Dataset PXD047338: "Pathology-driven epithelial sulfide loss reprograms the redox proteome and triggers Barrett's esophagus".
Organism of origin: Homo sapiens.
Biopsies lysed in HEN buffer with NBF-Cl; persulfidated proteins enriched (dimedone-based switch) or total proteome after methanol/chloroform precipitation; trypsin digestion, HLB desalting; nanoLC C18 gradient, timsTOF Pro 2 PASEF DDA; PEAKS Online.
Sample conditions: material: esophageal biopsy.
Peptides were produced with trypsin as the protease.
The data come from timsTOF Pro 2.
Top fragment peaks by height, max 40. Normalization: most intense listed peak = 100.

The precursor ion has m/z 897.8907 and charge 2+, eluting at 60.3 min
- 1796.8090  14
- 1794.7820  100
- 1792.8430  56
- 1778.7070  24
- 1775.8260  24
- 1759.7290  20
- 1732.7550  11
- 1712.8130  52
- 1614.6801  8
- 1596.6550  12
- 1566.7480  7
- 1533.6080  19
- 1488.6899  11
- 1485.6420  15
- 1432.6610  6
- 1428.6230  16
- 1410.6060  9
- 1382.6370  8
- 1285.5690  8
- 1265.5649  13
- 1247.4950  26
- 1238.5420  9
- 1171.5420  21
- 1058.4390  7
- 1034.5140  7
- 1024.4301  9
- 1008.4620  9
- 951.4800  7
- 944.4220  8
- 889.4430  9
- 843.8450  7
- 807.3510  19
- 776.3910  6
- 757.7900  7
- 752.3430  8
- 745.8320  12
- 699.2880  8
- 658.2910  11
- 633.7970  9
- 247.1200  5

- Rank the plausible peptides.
    TM[+15.9949]NNFLDREQYGQY [near certain]

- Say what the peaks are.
  658.2910: y5, 807.3510: b13++, 1008.4620: b8, 1058.4390: y8, 1171.5420: y9, 1265.5649: b10, 1410.6060: b11-H2O, 1428.6230: b11, 1432.6610: y11, 1485.6420: b12, 1596.6550: b13-NH3, 1794.7820: parent

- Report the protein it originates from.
  Desmoglein-1 (DSG1, Q02413), residues 220 to 233.